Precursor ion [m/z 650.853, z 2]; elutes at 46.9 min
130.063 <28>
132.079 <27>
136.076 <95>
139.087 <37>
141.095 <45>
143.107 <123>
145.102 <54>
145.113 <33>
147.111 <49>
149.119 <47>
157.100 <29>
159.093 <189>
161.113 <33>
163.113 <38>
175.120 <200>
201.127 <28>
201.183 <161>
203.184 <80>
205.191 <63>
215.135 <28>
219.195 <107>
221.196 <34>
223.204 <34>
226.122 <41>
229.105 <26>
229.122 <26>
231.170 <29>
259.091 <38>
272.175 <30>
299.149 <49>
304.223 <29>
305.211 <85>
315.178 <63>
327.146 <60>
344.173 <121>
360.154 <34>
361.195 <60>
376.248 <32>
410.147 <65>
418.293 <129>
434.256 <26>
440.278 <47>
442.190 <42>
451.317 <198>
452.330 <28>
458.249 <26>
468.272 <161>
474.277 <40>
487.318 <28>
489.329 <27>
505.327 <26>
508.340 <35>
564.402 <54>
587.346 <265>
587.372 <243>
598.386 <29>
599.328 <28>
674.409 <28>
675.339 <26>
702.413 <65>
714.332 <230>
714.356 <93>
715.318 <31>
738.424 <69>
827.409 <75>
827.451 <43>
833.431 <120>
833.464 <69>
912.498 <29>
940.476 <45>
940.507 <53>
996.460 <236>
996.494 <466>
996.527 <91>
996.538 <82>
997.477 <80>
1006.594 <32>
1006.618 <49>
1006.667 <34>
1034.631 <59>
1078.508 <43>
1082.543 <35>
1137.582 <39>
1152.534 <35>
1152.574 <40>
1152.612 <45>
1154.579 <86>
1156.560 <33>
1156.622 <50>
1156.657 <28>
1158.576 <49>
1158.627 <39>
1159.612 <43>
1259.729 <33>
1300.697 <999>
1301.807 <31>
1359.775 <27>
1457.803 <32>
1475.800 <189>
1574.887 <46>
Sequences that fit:
* (+304.21)-YMDLLWR	99%
Mods: an iTRAQ 8-plex tag on the N-terminus
Elemental formula: C54[13C]7H93N14[15N]O14S
Organism: Felis catus
Order taken from the database: none
Annotated peaks:
136.076	imm(Y)
159.093	imm(W)
175.120	y(1)
305.211	intact tag
344.173	y(2)-NH3
360.154	internal MDL
361.195	y(2)
440.278	a(1)
468.272	b(1)
474.277	y(3)
587.372	y(4)
599.328	b(2)
714.332	b(3)
833.431	y(6)
940.507	b(5)
1300.697	parent

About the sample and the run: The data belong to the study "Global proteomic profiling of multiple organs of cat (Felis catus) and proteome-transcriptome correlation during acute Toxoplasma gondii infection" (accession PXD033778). The analysed material came from Felis catus. The sample was digested using trypsin. Data acquired on TripleTOF 5600.